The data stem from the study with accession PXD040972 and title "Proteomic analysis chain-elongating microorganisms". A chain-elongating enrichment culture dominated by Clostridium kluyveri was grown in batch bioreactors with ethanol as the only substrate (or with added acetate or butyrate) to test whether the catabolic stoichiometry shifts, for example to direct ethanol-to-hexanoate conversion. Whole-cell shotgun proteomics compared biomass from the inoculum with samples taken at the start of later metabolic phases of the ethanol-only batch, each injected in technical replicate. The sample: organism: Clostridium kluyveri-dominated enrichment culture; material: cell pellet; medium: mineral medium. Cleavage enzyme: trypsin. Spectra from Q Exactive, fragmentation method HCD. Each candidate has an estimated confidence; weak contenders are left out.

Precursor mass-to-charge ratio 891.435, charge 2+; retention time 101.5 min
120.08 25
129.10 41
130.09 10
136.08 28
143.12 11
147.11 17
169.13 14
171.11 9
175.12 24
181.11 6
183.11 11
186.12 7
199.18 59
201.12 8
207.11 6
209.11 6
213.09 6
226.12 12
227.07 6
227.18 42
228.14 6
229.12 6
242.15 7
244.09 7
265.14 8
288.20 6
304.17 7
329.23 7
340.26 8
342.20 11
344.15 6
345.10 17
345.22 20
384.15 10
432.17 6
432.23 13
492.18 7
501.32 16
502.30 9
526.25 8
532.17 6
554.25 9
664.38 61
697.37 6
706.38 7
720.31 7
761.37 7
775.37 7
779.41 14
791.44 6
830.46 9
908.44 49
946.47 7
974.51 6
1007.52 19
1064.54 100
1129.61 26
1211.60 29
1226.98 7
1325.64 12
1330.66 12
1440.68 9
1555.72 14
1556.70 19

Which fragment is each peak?
m/z 175.12: y1 +R
m/z 288.20: y2 +I
m/z 345.22: y3 +G
m/z 501.32: y5 +GV
m/z 664.38: y6 +Y
m/z 779.41: y7 +D
m/z 908.44: y8 +E
m/z 1007.52: y9 +V
m/z 1064.54: y10 +G
m/z 1211.60: y11 +F
m/z 1325.64: y12 +N
m/z 1440.68: y13 +D
m/z 1555.72: y14 +D
m/z 227.18: b2 +IL
m/z 342.20: b3 +D
m/z 775.37: b7
m/z 554.25: b5-NH3
m/z 199.18: a2
m/z 143.12: internal GI-CO
m/z 171.11: internal GI
m/z 201.12: internal LD-CO
m/z 229.12: internal LD
m/z 345.10: internal DDN
m/z 492.18: internal DDNF
m/z 120.08: F immonium
m/z 136.08: Y immonium

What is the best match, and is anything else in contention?
ILDDNFGVEDYGVGIR
Chance of being right: 0.90
Runners-up: -

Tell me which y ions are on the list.
y1, y2, y3, y5, y6, y7, y8, y9, y10, y11, y12, y13 and y14.

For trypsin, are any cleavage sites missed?
Zero missed sites.